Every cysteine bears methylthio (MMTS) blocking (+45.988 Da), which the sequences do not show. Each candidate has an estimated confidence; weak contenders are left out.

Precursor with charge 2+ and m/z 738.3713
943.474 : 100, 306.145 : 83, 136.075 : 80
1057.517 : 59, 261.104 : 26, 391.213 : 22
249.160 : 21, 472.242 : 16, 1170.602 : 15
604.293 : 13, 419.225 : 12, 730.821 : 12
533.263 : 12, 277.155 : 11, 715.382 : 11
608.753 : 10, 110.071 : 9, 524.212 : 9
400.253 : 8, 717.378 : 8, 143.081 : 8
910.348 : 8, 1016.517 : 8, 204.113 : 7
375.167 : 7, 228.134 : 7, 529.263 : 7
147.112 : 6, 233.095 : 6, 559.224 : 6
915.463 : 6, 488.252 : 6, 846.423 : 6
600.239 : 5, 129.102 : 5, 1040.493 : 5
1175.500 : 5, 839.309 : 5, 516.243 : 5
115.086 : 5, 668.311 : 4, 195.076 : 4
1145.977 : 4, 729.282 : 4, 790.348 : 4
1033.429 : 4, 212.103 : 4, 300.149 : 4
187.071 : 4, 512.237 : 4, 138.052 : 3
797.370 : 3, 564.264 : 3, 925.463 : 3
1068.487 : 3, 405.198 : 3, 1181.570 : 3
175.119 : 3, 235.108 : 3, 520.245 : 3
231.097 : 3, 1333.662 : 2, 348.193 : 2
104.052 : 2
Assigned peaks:
- 147.112: y1 +K
- 405.198: y3 +EE
- 604.293: y5 +AQ
- 717.378: y6 +L
- 846.423: y7 +E
- 472.242: y8(2+) +P
- 1057.517: y9 +N
- 529.263: y9(2+)
- 1170.602: y10 +I
- 1333.662: y11 +Y
- 143.081: b2 +AA
- 306.145: b3 +Y
- 419.225: b4 +I
- 533.263: b5 +N
- 943.474: b9
- 129.102: y1-18
- 1040.493: y9-17
- 516.243: b5-17
- 925.463: b9-18
- 115.086: a2
- 212.103: int NP
- 228.134: int IN
- 235.108: int AY
- 249.160: int YI-28
- 277.155: int YI
- 348.193: int AYI
- 488.252: int YINP
- 136.075: imm(Y)
Leading candidate: AAYINPELAQEEK
Confidence: 99%
Other candidates: none close
PTMs: none | Monoisotopic mass: 1474.7304 Da | Precursor error: -1.6 ppm | Share of listed intensity explained: 69% | Cleavages seen: 10 of 12 | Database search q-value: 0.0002 | Measured neutral mass: 1474.728 Da | Residues whose order the peaks leave open: none

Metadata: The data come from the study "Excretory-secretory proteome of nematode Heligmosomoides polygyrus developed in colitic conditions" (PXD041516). Sample source (organism): Heligmosomoides polygyrus bakeri. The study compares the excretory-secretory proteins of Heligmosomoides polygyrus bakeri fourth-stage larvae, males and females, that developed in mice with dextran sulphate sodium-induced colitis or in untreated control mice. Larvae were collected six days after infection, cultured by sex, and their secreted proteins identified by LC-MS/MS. Peptides were produced with trypsin as the protease. Mass spectrometer: LTQ Orbitrap Elite.